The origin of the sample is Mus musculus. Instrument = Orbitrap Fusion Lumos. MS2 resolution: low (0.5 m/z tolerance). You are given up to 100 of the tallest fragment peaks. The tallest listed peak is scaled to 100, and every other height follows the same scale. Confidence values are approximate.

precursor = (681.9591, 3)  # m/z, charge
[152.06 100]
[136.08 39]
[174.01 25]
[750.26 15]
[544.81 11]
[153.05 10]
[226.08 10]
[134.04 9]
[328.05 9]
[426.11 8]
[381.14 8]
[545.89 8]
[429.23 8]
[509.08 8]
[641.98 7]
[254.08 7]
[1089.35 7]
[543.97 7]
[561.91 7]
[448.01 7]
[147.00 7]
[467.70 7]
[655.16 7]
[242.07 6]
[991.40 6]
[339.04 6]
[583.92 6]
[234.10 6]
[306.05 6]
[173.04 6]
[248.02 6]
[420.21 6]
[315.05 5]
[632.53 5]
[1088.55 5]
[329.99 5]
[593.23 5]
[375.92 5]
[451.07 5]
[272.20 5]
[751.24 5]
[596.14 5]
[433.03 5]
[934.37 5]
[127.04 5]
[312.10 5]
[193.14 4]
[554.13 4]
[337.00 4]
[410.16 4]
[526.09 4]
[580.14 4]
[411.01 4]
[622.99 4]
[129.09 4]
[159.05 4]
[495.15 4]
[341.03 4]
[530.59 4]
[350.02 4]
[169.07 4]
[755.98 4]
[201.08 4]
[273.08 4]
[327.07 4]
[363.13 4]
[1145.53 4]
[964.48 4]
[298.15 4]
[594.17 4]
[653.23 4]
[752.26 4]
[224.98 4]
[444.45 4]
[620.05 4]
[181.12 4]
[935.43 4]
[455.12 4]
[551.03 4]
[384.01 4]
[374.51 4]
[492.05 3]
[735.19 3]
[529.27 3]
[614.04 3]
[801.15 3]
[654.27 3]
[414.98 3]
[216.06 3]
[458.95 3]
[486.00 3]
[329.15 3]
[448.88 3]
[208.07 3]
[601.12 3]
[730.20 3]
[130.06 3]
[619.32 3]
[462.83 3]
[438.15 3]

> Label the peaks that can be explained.
147.00 -> y1+, 234.10 -> y2+, 381.14 -> y3+, 509.08 -> y4+, 596.14 -> y5+, 653.23 -> y6+, 750.26 -> y7+, 1089.35 -> y10+, 159.05 -> b2+, 216.06 -> y2-H2O+, 363.13 -> y3-H2O+, 934.37 -> y9-H3PO4+, 991.40 -> y10-H3PO4+, 544.81 -> y11-H3PO4++, 254.08 -> b3-H2O+, 751.24 -> y7+ isotope, 935.43 -> y9-H3PO4+ isotope

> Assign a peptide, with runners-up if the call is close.
ASLQSGQEGPGDS[+79.9663]PGSQFSK
Conf.: 0.99
Close rivals: none

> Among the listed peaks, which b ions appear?
b2.